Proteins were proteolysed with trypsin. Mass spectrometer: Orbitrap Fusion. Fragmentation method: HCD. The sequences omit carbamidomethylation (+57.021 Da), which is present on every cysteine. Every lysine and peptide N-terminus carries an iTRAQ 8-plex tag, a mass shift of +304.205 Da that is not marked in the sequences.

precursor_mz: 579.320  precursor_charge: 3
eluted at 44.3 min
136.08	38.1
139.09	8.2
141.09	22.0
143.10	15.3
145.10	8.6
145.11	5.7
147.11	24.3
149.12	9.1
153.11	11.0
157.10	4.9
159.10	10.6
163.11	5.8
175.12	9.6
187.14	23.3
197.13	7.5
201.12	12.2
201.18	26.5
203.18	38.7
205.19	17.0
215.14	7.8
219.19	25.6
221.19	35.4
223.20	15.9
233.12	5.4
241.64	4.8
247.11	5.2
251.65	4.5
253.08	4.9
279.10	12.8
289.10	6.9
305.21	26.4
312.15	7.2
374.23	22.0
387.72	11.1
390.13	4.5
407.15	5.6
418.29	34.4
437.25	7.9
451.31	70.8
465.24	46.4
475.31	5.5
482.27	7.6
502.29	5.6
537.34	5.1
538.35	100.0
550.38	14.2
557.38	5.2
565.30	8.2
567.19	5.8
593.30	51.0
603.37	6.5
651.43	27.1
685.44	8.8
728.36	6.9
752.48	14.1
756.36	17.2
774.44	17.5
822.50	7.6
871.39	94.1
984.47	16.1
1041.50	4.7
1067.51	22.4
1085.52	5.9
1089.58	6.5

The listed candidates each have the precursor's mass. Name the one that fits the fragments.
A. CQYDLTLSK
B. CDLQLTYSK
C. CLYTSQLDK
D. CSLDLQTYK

It is A, CQYDLTLSK. Matched b and y ions by option: 10 for A, 3 for B, 2 for C and 2 for D.

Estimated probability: 0.99
Peak identities: 136.08 is immonium Y | 201.12 is LS internal | 279.10 is YD internal | 407.15 is QYD internal | 437.25 is a1 | 451.31 is y1 | 465.24 is b1 | 538.35 is y2 | 565.30 is a2 | 593.30 is b2 | 651.43 is y3 | 728.36 is a3 | 752.48 is y4 | 756.36 is b3 | 871.39 is b4 | 984.47 is b5 | 1067.51 is b6-H2O | 1085.52 is b6